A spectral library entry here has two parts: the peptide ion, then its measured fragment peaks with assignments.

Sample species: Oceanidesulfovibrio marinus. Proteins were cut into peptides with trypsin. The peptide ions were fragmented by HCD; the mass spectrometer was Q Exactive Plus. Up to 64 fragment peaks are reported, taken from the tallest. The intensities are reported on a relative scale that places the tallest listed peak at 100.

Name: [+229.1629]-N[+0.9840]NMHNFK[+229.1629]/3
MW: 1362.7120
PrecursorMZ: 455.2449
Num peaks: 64
104.053 8 immonium M
110.072 100 immonium H
120.081 52 immonium F
136.076 7
141.102 7
166.053 10
169.133 7
175.119 22
181.097 5
191.118 28
197.128 13
199.108 10
209.092 10
219.112 17
220.071 20
227.102 15
230.170 36 cleaved tag
239.161 7
248.180 12
262.162 7
266.647 7
276.160 8
288.203 6
294.162 15
308.159 18
311.678 5
326.170 5
331.102 5
343.678 5
345.196 15 b1
350.175 19
364.173 12 b4++
376.275 80 y1
386.259 9
387.726 7 y4++
390.726 24
416.725 11
421.194 14 b5++
422.717 7
435.235 5
446.244 5
447.260 5
447.312 9
449.568 16 parent-NH3+++
459.239 24 b2
477.323 7
489.359 12
490.318 10
499.298 7
505.318 8
523.344 26 y2
532.287 17
548.361 5
560.396 9
562.285 17 a3
577.274 6
577.350 5
584.324 21
590.280 41 b3
634.370 6
635.392 6
637.386 25 y3
683.393 8
691.394 26
Confidence: 0.95

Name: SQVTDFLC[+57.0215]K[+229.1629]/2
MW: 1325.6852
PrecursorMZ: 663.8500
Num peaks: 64
101.071 2 immonium Q
105.066 16
110.071 10
120.081 9 immonium F
133.043 1 immonium C(cam)
133.060 1
136.076 5
159.091 2
164.034 1
173.128 3 internal-VT-CO
175.119 6
176.160 1
181.061 10
183.113 2 internal-VT-H2O
188.103 3 a2
198.087 2 b2-H2O
199.071 8 b2-NH3
201.123 7 internal-VT
216.098 100 b2
217.083 2 internal-TD
228.134 2 internal-QV
230.170 15 cleaved tag
233.164 2 internal-FL-CO
248.180 5
261.159 1 internal-FL
263.103 2 internal-DF
270.145 2
280.129 1
297.155 2 b3-H2O
298.139 4 b3-NH3
315.166 15 b3
316.150 3 internal-VTD
318.145 1
334.139 1
364.149 5 internal-TDF
376.275 28 y1
381.176 2
398.202 2 b4-H2O
416.213 3 b4
433.295 1
435.222 2
447.312 3
463.218 1 internal-VTDF
477.235 2 internal-TDFL
513.231 3 b5-H2O
531.239 2 b5
535.303 2
536.305 53 y2
547.813 2
562.339 1
592.330 3
614.905 6
623.910 2
631.390 2
649.390 29 y3
660.301 1 b6-H2O
677.367 1
790.452 1
796.458 21 y4
911.485 16 y5
957.568 1
994.523 1 y6-H2O
1012.533 25 y6
1111.601 11 y7
Confidence: 0.99

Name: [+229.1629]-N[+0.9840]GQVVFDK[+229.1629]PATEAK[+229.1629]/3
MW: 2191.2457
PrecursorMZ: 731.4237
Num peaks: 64
159.133 2
176.159 3
182.850 4
182.860 4
182.933 4
182.944 4
201.123 2
215.102 2
230.170 37 cleaved tag
248.180 17
273.212 5
344.194 3
345.197 96 b1
376.275 10 y1
423.250 2 y6++
433.296 8
447.312 12 y2
449.744 6
471.312 2
520.332 7
530.279 4 b3
542.777 3
576.358 4 y3
592.874 4 y7-H2O++
601.381 6
601.879 100 y7++
629.345 6 b4
635.357 10
643.394 3
659.390 4 y8++
674.387 31 b8++
677.403 6 y4
698.851 5
708.066 2
716.752 4
725.420 6 parent-H2O+++
725.753 13 parent-NH3+++
728.414 6 b5
744.436 2
748.441 3 y5
758.429 9 b10++
764.399 10
782.458 4 y10++
831.996 2 y11++
845.493 27 y6
859.471 3
873.477 5 b12++
875.483 3 b6
877.483 3
924.031 4
924.535 57 y13++
959.046 4
982.050 8
987.532 2
990.509 34 b7
1003.581 3
1009.058 3
1017.065 3
1017.567 23
1018.068 39
1044.625 3
1102.558 6
1202.752 3 y7
1316.649 4
Confidence: 0.99

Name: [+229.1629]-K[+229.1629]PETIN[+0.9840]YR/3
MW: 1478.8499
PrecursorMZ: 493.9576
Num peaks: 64
110.072 5
112.087 4 immonium R-NH3
115.050 3
116.071 3
136.076 100 immonium Y
158.092 8 y1-NH3
175.119 45 y1
187.108 5
207.113 8
220.851 6
230.170 21 cleaved tag
235.108 13
235.144 16
243.167 4
250.119 5
262.159 6
263.138 5
273.676 7
278.113 61
280.220 14
291.694 3
294.217 12 b1++
305.675 20
321.155 3 y2-NH3
338.182 86 y2
343.254 6
346.203 3
355.209 7
376.275 26
377.181 7
407.264 5 b3++
457.790 5 b4++
459.312 8
461.252 9
461.753 9
462.794 9
471.312 13
472.807 3
477.793 3
491.788 5
500.333 3
514.331 6 b5++
518.239 4
522.843 4
523.307 13
535.852 3
546.344 45
571.342 6
571.844 76 b6++
587.427 3 b1
592.332 3
610.343 61
645.413 8
646.298 3
661.367 3
661.869 5
699.406 3
709.412 10
814.433 13
830.417 6
831.420 6
834.425 3
893.436 4 y7
984.553 3
Confidence: 0.99